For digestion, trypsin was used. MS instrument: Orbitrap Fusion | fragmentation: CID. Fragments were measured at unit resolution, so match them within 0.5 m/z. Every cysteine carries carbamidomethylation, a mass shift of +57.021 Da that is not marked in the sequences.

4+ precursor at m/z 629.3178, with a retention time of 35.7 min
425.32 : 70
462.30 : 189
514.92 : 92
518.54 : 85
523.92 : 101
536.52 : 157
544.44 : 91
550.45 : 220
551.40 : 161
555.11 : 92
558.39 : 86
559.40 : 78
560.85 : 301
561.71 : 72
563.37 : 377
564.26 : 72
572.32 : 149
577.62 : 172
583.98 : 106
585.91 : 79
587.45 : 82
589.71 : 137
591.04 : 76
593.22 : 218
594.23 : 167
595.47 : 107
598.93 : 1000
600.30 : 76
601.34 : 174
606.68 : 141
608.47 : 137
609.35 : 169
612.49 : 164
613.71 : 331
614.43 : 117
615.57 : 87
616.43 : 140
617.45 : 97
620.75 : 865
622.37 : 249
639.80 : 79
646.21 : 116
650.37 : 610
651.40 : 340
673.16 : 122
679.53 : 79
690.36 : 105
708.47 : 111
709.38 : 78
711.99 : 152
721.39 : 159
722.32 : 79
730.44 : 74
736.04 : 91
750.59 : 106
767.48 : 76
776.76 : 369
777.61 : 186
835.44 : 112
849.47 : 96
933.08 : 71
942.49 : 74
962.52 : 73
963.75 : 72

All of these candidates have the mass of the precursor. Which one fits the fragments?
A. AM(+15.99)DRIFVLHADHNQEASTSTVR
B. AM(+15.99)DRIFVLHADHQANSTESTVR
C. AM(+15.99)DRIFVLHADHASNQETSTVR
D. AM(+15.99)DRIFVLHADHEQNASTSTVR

Best fit: D
Matched b and y ions stand at 21 for A, 15 for B, 16 for C and 23 for D.

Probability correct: 99%
Annotation: b15(3+) = 598.93, y6 = 650.37, y5 = 563.37, y14(2+) or b13(2+) = 776.76, y6 13C = 651.40, b14(3+) = 560.85, y4 = 462.30, y7 = 721.39, b12(2+) = 711.99, y12(2+) = 673.16, y8 = 835.44, y13(2+) = 708.47, b7 = 849.47, b10(2+) = 585.91, y7 13C = 722.32, b8 = 962.52, y5 13C = 564.26, b16(2+) = 933.08, b7(2+) = 425.32